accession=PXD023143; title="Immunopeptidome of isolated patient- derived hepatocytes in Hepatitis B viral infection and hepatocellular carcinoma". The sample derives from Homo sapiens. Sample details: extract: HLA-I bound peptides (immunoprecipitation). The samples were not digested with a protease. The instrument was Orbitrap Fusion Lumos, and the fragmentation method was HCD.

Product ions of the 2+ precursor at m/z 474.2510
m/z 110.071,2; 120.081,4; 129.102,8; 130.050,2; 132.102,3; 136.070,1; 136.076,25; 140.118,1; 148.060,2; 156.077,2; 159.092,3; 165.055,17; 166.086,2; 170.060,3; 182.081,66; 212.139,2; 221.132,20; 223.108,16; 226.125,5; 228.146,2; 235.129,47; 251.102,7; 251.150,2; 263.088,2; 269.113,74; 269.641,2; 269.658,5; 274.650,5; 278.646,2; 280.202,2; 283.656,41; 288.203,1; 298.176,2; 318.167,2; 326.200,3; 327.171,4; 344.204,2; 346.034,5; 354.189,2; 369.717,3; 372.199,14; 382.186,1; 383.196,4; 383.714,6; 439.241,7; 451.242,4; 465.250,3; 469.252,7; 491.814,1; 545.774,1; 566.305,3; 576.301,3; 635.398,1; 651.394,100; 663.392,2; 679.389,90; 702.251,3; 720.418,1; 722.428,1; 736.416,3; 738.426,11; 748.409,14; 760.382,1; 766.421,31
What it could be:
* ARGSPPISY	0.99
Mods: none
Calculated monoisotopic mass: 946.4872 Da
Mass error: +0.2 ppm
Share of listed intensity explained: 79%
Cleavages seen: 6 of 8
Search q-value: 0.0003
Marked peaks:
immonium Y	136.08
y1	182.08
b5-H2O++	226.13
b2	228.15
b5++	235.13
y2-H2O	251.10
y2	269.11
b6-H2O++	274.65
b6++	283.66
int PIS	298.18
a4	344.20
b4-H2O	354.19
b4	372.20
b8++	383.71
b5-H2O	451.24
p-H2O++	465.25
b5	469.25
b6	566.31
y5	576.30
a7	651.39
b7	679.39
a8	738.43
b8-H2O	748.41
b8	766.42